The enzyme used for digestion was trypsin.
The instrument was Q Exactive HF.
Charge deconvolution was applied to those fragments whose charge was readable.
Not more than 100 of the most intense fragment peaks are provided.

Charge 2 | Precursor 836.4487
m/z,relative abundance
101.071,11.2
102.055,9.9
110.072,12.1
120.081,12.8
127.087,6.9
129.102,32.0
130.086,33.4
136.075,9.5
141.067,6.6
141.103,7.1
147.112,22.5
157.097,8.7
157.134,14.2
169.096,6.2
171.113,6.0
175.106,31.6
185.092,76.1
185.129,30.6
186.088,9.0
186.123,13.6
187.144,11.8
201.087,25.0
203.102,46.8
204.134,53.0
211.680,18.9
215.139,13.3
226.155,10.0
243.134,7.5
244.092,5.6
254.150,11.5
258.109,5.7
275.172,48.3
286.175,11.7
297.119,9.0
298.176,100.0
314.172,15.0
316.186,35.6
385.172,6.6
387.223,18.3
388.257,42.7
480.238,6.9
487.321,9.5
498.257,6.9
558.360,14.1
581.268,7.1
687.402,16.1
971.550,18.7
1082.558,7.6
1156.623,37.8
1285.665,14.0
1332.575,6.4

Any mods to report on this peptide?
No modification to report.

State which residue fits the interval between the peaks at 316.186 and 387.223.
A gap of 71.037 fits alanine (A), residue mass 71.037.

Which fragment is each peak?
101.071 immonium Q
102.055 immonium E
129.102 y(1)-H2O
130.086 y(1)-NH3
147.112 y(1)
157.134 internal LA-CO
171.113 internal AV
175.106 a(2)
185.092 b(2)-H2O
185.129 internal LA
186.088 internal GQ
186.123 y(2)-H2O
187.144 internal TL-CO
201.087 internal AE
203.102 b(2)
204.134 y(2)
215.139 internal TL
243.134 internal IE
258.109 internal AEG
275.172 y(3)
286.175 internal TLA
298.176 b(3)-H2O
314.172 internal LAE
316.186 b(3)
387.223 b(4)
388.257 y(4)
487.321 y(5)
498.257 b(5)-H2O
558.360 y(6)
687.402 y(7)
971.550 y(10)
1156.623 y(12)
1285.665 y(13)

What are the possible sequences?
TTLAEGQGNIEAVLAGK (prob. 99%)

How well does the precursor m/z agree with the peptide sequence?
Referenced to the computed m/z of 836.4492, the error is -0.6 ppm.

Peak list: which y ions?
y1, y2, y3, y4, y5, y6, y7, y10, y12 and y13.

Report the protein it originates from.
Phasin (PHA-granule associated protein) (phaP3, Q0K9Q2), residues 44 to 60.